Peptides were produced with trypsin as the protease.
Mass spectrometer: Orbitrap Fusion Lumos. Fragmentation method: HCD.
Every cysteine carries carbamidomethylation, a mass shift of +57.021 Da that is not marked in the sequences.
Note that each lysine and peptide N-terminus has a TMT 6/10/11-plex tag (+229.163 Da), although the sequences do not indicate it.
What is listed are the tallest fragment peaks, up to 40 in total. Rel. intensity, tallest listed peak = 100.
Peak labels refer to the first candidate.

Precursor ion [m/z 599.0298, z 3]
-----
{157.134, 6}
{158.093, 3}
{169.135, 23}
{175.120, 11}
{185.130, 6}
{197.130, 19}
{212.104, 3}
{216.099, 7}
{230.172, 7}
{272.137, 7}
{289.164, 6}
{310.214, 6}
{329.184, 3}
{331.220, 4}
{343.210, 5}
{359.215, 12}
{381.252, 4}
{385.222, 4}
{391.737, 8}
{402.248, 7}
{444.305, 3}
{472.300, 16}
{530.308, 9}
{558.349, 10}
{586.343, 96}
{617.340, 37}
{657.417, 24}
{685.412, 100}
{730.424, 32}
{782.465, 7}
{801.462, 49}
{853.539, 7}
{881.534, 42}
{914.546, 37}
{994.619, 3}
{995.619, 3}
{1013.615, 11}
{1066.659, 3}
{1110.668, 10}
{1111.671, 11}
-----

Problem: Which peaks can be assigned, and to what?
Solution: {"y1 +R": 175.12, "y2 +N": 289.16, "y3 +L": 402.25, "y4 +Q": 530.31, "y5 +S": 617.34, "y6 +L": 730.42, "y7 +A": 801.46, "y8 +I": 914.55, "y9 +V": 1013.62, "y10 +P": 1110.67, "b1 +E": 359.22, "b2 +L": 472.30, "b3 +N": 586.34, "b4 +V": 685.41, "b5 +P": 782.47, "b6 +V": 881.53, "b7 +I": 994.62, "y1-NH3": 158.09, "y2-NH3": 272.14, "y3-NH3": 385.22, "a1": 331.22, "a2": 444.31, "a3": 558.35, "a4": 657.42, "a6": 853.54, "int IA-CO": 157.13, "int VP-CO": 169.14, "int IA": 185.13, "int VP": 197.13, "int SQ": 216.10, "int PVI": 310.21, "int LSQ": 329.18, "int PVIA": 381.25, "intact tag": 230.17, "b7 isotope": 995.62, "y10 isotope": 1111.67}

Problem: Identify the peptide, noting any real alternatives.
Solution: {"ELNVPVIALSQLNR": 0.99}